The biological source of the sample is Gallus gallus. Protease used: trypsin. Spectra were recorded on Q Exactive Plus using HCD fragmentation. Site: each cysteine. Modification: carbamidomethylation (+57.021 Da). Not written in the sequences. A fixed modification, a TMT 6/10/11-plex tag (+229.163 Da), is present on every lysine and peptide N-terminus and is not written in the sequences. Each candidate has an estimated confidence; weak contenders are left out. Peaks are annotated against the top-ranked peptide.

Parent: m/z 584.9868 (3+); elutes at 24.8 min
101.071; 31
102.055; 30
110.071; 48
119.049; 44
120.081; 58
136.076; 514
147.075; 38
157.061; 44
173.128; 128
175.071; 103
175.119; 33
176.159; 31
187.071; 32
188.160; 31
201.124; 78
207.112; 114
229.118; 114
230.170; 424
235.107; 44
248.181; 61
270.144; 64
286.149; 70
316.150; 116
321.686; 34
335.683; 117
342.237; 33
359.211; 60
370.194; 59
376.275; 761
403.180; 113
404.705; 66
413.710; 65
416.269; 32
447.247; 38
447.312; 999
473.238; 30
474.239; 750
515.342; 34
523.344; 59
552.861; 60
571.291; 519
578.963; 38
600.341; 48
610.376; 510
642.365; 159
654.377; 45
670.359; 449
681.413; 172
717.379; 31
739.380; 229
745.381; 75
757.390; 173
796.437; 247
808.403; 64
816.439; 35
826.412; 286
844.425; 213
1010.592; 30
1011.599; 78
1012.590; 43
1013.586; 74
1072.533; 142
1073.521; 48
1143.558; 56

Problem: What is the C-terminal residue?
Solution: Lysine, symbol K.

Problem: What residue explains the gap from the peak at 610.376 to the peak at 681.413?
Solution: The difference is 71.037, which corresponds to alanine (A), residue mass 71.037.

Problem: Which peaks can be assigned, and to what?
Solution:
y1 376.275
y2 447.312
y3 610.376
y4 681.413
y5 796.437
b1 359.211
b2 474.239
b3 571.291
b4 670.359
b5 757.390
b6 844.425
b8 1072.533
b5-18 739.380
b6-18 826.412
a4 642.365
internal-SS-28 147.075
internal-SS-18 157.061
internal-SL-28 173.128
internal-SS 175.071
internal-DA 187.071
internal-SL 201.124
internal-AY-28 207.112
internal-LD 229.118
internal-AY 235.107
internal-SLD 316.150
internal-SSLD 403.180
immonium E 102.055
immonium Y 136.076
tag ion 230.170

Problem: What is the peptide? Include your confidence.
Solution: EDPVSSLDAYAK
Probability: 99%
Lower-ranked matches: none found